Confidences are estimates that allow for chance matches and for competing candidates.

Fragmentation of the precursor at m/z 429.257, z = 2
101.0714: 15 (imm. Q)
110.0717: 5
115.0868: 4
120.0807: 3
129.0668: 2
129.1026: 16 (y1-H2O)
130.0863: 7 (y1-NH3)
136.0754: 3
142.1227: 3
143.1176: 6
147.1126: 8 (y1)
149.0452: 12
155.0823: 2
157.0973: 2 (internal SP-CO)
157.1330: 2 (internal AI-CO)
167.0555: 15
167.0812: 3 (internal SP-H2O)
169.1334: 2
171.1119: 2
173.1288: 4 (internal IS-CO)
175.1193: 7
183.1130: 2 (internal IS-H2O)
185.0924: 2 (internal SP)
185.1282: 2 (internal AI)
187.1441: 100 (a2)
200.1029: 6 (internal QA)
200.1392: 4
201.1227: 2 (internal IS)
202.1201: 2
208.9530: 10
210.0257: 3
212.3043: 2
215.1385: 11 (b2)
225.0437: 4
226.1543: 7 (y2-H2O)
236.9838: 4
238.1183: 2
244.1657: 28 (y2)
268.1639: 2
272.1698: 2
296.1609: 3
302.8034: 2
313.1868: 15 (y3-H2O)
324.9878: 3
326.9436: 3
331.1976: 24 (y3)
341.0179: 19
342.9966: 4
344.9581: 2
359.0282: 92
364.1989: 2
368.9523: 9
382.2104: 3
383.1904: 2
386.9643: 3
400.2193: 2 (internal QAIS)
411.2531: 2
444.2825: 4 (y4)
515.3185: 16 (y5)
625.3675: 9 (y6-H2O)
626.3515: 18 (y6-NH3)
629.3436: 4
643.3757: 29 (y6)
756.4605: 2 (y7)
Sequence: TLQAISPK
Match confidence: 99%
Mods: none
Elemental formula: C38H68N10O12
Monoisotopic mass: 856.5018 Da
Observed mass: 856.499 Da

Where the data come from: Species in the dataset: Mus musculus and Rattus norvegicus. The digesting enzyme was trypsin.